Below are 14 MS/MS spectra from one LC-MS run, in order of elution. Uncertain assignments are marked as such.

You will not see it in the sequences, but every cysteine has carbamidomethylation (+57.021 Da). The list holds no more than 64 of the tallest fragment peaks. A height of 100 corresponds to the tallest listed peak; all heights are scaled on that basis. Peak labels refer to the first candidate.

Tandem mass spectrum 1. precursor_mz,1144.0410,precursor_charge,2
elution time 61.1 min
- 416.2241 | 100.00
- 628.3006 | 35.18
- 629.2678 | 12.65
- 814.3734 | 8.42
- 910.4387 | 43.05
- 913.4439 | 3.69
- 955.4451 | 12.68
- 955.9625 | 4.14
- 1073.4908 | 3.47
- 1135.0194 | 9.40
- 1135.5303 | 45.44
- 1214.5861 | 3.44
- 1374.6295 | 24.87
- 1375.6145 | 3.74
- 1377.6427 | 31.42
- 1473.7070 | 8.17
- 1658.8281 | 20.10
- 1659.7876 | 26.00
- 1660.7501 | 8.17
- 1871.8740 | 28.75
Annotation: 416.22 (y4); 628.30 (y6 +PN[+0.9840]); 910.44 (y9 +PAN); 1073.49 (y10 +Y); 1374.63 (y13 +TEA); 1473.71 (y14 +V); 1658.83 (y16 +GK); 955.45 (y18 2+ +NH); 629.27 (b5); 814.37 (b7 +GK); 913.44 (b8 +V); 1214.59 (b11 +TEA); 1377.64 (b12 +Y); 1659.79 (b15 +PAN); 1871.87 (b17 +PN[+0.9840]); 1135.02 (parent-H2O 2+); 1135.53 (parent-NH3 2+)
Interpretation: YVDNHGKVTEAYPANPN[+0.9840]GSPR
Estimated confidence: probable
Lower-ranked matches: none
Molecular formula: C99H147N29O34 | Calculated mass: 2286.0665 Da | Bond coverage: 8 of 20 | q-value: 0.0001 | Source protein: Phosphoribosylformylglycinamidine synthase (purL, Q88P16)

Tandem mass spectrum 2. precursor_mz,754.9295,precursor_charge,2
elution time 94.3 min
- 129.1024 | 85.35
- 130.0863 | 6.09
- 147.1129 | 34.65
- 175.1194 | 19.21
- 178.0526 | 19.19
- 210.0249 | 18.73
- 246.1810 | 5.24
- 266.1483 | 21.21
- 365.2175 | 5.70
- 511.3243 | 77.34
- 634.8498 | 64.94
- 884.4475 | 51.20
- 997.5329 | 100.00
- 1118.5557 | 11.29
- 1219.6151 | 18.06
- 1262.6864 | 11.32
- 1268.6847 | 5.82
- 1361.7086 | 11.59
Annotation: 147.11 (y1 +K); 246.18 (y2 +V); 511.32 (y5 +PPA); 884.45 (b8); 997.53 (b9 +L); 1262.69 (b12 +PPA); 129.10 (y1-H2O); 130.09 (y1-NH3); 266.15 (int PPA); 365.22 (int PPAV)
Interpretation: VRAEVAEELPPAVK at M+1
Estimated confidence: probable
Lower-ranked matches: none
Molecular formula: C67H114N18O21 | Calculated mass: 1506.8406 Da | Bond coverage: 4 of 13 | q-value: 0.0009 | Source protein: Protein CobW (cobW, Q88H57)

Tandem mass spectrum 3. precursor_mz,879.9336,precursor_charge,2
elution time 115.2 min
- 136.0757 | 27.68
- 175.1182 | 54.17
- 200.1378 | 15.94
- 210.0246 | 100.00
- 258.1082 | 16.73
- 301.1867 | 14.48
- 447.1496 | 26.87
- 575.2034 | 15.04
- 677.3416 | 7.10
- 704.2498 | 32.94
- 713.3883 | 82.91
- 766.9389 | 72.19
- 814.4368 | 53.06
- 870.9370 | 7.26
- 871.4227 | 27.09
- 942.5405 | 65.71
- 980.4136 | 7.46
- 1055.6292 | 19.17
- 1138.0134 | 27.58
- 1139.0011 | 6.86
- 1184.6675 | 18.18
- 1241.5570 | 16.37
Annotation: 175.12 (y1 +R); 713.39 (y6); 814.44 (y7 +T); 942.54 (y8 +K); 1055.63 (y9 +I); 1184.67 (y10 +E); 447.15 (b4); 575.20 (b5 +Q); 704.25 (b6 +E); 870.94 (parent-H2O 2+); 871.42 (parent-NH3 2+); 258.11 (int QE); 136.08 (imm. Y)
Interpretation: EN[-17.0265]GYQEIKTPQVVDR
Estimated confidence: likely
Lower-ranked matches: ENGYQ[-17.0265]EIKTPQVVDR (unlikely)
Too few site-determining ions to place the modification firmly.

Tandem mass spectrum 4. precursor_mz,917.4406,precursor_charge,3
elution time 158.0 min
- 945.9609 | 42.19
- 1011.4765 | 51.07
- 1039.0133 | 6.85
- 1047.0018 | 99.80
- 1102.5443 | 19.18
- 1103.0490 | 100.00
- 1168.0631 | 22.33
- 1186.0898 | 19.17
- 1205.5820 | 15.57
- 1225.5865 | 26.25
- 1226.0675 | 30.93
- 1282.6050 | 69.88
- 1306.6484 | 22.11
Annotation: 945.96 (y16 2+); 1011.48 (y17 2+ +M); 1047.00 (y18 2+ +A); 1168.06 (y20 2+ +EL); 1225.59 (y21 2+ +D); 1282.61 (y22 2+ +N)
Interpretation: ALNDELAMAQESLDTSRRDNEELK at M+2
Estimated confidence: probable
Lower-ranked matches: none
Molecular formula: C111H186N34O45S | Calculated mass: 2747.3032 Da | Bond coverage: 6 of 23 | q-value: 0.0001 | Source protein: Motility protein fimV (fimV, Q88LE1)

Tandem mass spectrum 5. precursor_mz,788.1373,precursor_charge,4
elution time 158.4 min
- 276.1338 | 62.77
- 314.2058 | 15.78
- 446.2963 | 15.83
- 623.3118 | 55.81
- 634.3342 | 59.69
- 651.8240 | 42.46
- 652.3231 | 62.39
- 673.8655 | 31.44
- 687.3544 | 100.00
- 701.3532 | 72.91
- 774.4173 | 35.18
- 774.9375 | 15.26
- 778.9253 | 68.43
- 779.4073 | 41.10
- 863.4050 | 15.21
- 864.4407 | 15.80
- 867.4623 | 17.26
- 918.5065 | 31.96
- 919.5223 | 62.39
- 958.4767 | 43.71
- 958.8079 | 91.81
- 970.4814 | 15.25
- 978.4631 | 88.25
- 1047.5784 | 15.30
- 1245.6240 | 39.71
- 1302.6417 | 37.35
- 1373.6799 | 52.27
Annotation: 701.35 (y6); 1302.64 (y11); 651.82 (y11 2+); 1373.68 (y12 +A); 276.13 (b2 +FQ); 958.48 (b25 3+); 652.32 (y11 2+ isotope); 958.81 (b25 3+ isotope)
Interpretation: FQSYVVHVDRESNTLALDEMIPRDGEK at M+1
Estimated confidence: possible
Lower-ranked matches: FQSYVVHVDRESN[+0.9840]TLALDEMIPRDGEK (unlikely)
A deamidated peptide is hard to tell from a heavier isotope of the unmodified one.

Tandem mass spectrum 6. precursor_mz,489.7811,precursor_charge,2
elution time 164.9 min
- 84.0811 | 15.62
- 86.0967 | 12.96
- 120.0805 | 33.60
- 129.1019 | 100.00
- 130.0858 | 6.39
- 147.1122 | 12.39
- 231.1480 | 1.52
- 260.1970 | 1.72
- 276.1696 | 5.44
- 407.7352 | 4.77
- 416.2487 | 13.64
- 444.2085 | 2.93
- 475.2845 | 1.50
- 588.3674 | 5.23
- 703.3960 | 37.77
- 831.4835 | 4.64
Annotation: 147.11 (y1 +K); 260.20 (y2 +L); 475.28 (y4 +NT); 588.37 (y5 +L); 703.40 (y6 +D); 831.48 (y7 +K); 416.25 (y7 2+); 276.17 (b2 +FK); 129.10 (y1-H2O); 130.09 (y1-NH3); 407.74 (y7-NH3 2+); 444.21 (int DLNT); 84.08 (imm. K-NH3); 86.10 (imm. L/I); 120.08 (imm. F)
Interpretation: FKDLNTLK
Estimated confidence: confident
Lower-ranked matches: none
Molecular formula: C45H75N11O13 | Calculated mass: 977.5546 Da | Bond coverage: 6 of 7 | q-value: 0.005 | Source protein: Small ribosomal subunit protein bS18 (rpsR, Q88DE9) | Termini: one end was not made by the enzyme

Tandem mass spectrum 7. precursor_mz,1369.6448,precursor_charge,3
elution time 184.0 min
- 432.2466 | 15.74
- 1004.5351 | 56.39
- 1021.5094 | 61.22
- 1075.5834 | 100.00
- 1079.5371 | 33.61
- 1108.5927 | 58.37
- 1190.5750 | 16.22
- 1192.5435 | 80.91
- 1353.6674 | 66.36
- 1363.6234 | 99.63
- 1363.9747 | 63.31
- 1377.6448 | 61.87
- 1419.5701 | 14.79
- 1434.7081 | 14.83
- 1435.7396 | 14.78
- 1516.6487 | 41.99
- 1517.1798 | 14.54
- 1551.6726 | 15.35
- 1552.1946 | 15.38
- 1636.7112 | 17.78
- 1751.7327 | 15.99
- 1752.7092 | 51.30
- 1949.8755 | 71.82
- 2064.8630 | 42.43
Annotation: 432.25 (y4); 1004.54 (y9); 1075.58 (y10 +A); 1353.67 (y12 +YD); 1021.51 (y19 2+); 1636.71 (b14); 1751.73 (b15 +D); 1949.88 (b17 +VV); 2064.86 (b18 +N[+0.9840]); 1551.67 (b28 2+); 1434.71 (y13-H2O); 1377.64 (y26-NH3 2+); 1363.62 (parent-NH3 3+)
Interpretation: AKYHGYDNEQEAVMDVVN[+0.9840]GKADAFVYDAPYNVVAVDK at M+1
Estimated confidence: possible
Lower-ranked matches: none

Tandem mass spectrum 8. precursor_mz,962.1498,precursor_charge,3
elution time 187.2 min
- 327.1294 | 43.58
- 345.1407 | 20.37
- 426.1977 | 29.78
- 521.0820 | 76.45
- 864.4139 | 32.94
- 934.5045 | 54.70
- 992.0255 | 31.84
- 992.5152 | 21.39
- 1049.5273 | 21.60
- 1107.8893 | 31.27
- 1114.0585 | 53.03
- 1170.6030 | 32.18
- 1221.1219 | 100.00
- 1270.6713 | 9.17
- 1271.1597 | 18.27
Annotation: 934.50 (y18 2+); 992.03 (y19 2+ +N[+0.9840]); 1049.53 (y20 2+ +D); 1114.06 (y21 2+ +E); 1170.60 (y22 2+ +L); 1221.12 (y23 2+ +T); 1270.67 (y24 2+ +V); 345.14 (b4); 327.13 (b4-H2O); 426.20 (b5-H2O)
Interpretation: DAGTVTLEDN[+0.9840]GIGMSREDVIAHLGTIAK
Estimated confidence: possible
Lower-ranked matches: none

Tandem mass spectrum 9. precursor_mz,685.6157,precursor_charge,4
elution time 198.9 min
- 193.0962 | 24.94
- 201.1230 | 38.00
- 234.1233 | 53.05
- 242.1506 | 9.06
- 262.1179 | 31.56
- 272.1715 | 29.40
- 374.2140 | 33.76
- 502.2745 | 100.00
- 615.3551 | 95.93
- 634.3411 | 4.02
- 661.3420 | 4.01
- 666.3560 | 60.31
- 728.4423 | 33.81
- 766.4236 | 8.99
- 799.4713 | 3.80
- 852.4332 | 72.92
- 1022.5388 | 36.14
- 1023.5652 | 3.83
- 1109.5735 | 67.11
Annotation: 374.21 (y3 +QAR); 502.27 (y4 +Q); 615.36 (y5 +L); 728.44 (y6 +L); 799.47 (y7 +A); 201.12 (b2 +SL); 666.36 (b7-H2O); 1022.54 (b10-NH3); 1109.57 (b21-H2O 2+); 242.15 (int LQ)
Interpretation: SLLQGANINQYQHAVDVSALLQQAR at M+2
Estimated confidence: probable
Lower-ranked matches: none
Molecular formula: C118H193N37O38 | Calculated mass: 2736.4307 Da | Bond coverage: 6 of 24 | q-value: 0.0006 | Source protein: Methyl-accepting chemotaxis protein McpQ (mcpQ, Q88D09)

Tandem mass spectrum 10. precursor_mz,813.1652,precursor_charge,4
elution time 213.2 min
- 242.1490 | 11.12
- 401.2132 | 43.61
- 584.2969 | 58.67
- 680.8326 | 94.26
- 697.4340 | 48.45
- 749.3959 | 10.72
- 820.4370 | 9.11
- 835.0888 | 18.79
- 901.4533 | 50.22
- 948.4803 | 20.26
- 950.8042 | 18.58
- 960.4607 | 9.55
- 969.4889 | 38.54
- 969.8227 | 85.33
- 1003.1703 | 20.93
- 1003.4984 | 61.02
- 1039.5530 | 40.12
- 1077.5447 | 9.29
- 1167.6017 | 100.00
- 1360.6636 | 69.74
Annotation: 401.21 (y3 +PER); 749.40 (y6 +YGK); 820.44 (y7 +A); 1077.54 (y9 +EQ); 1360.66 (y11 +PW); 680.83 (y11 2+); 901.45 (y23 3+); 969.49 (y25 3+ +GF); 1003.17 (y26 3+ +T); 242.15 (b3 +AGL); 948.48 (b10); 969.82 (y25 3+ isotope); 1003.50 (y26 3+ isotope)
Interpretation: AGLTGFTVSNLRIPGFEQPWEQAYGKPER at M+1
Estimated confidence: likely
Lower-ranked matches: AGLTGFTVSN[+0.9840]LRIPGFEQPWEQAYGKPER (unlikely); AGLTGFTVSNLRIPGFEQ[+0.9840]PWEQAYGKPER (unlikely)
Source protein: Phosphoribosylformylglycinamidine synthase (purL, Q88P16)

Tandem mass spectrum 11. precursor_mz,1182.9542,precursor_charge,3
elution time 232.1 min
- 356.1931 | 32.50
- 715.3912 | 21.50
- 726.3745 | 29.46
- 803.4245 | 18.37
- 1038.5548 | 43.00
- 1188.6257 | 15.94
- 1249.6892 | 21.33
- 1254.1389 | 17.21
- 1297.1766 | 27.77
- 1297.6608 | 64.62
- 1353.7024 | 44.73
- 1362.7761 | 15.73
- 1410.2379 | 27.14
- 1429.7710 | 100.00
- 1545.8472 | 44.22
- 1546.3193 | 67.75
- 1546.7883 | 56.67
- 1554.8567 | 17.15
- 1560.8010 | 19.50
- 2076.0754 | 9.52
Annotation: 803.42 (y8); 1249.69 (y12); 1362.78 (y13 +L); 1038.55 (y20 2+); 1297.18 (y25 2+); 1353.70 (y26 2+ +L); 1410.24 (y27 2+ +I); 356.19 (b4); 726.37 (b8)
Interpretation: GGLQVGDVILSMNGQPIVMSADLPHLVGGLKDGEK at M+2
Estimated confidence: possible
Lower-ranked matches: GGLQVGDVILSMN[+0.9840]GQPIVMSADLPHLVGGLKDGEK at M+1 (unlikely)
A deamidated peptide is hard to tell from a heavier isotope of the unmodified one.

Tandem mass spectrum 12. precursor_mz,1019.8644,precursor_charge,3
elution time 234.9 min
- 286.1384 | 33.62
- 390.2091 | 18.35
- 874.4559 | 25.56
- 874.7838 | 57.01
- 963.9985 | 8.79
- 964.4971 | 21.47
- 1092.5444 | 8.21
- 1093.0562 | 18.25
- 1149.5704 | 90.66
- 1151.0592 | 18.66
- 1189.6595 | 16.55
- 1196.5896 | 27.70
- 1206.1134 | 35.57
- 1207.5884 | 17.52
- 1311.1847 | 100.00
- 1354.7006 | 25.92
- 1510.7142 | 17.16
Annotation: 964.00 (y17 2+); 1092.54 (y19 2+ +EQ); 1149.57 (y20 2+ +N); 1206.11 (y21 2+ +L); 1311.18 (y23 2+ +PL); 1354.70 (y24 2+ +S); 964.50 (y17 2+ isotope)
Interpretation: ALYSPLLNEQGGVIDDLIVYRTETGYR at M+2
Estimated confidence: possible
Lower-ranked matches: none

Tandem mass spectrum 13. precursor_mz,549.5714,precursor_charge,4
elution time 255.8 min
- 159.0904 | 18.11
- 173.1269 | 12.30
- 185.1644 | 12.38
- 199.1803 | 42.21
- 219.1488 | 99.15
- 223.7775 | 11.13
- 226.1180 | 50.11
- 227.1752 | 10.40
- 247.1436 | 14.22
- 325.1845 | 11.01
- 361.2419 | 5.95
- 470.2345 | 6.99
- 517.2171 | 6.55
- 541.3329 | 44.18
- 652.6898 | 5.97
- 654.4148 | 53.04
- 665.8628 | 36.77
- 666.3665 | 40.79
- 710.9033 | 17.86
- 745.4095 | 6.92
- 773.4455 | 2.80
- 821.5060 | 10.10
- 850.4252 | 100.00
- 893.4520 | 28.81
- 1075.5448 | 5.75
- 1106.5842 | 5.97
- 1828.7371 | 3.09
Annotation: 470.23 (y4); 893.45 (y7 +YFI); 665.86 (y11 2+); 541.33 (b5); 654.41 (b6 +I); 325.18 (int PQV); 666.37 (y11 2+ isotope)
Interpretation: KGIELIPLPQVIYFIADHK at M+1
Estimated confidence: probable
Lower-ranked matches: none
Molecular formula: C106H168N24O26 | Calculated mass: 2193.2562 Da | Bond coverage: 5 of 18 | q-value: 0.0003 | Source protein: Positive alginate biosynthesis regulatory protein (algR, Q88RE6)

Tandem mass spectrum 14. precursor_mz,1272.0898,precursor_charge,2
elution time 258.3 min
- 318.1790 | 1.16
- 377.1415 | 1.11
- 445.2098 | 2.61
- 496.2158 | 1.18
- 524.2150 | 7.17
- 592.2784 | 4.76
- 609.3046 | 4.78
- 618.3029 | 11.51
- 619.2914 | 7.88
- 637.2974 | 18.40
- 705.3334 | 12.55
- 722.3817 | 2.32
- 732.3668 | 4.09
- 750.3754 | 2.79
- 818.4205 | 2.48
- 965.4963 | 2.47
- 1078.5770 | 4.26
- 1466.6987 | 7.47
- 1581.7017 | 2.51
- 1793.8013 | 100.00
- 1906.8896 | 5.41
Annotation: 618.30 (y5); 705.33 (y6 +S); 818.42 (y7 +L); 965.50 (y8 +F); 1078.58 (y9 +L); 1466.70 (y13); 1581.70 (y14 +D); 1793.80 (y16 +PD); 1906.89 (y17 +I); 377.14 (b4); 524.22 (b5 +F); 637.30 (b6 +L); 750.38 (b7 +I); 619.29 (b6-H2O); 732.37 (b7-H2O); 496.22 (a5); 609.30 (a6); 318.18 (int GFL)
Interpretation: DGFGFLIPDDGSEDLFLSPAQM[+15.9949]R
Estimated confidence: likely
Lower-ranked matches: DGFGFLIPDDGSEDLFLSPSQMR (unlikely)
The evidence is split between these peptides.

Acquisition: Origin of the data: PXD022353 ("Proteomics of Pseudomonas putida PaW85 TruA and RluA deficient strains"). Sample source (organism): Pseudomonas putida KT2440. The protease used was trypsin. The data come from LTQ Orbitrap XL.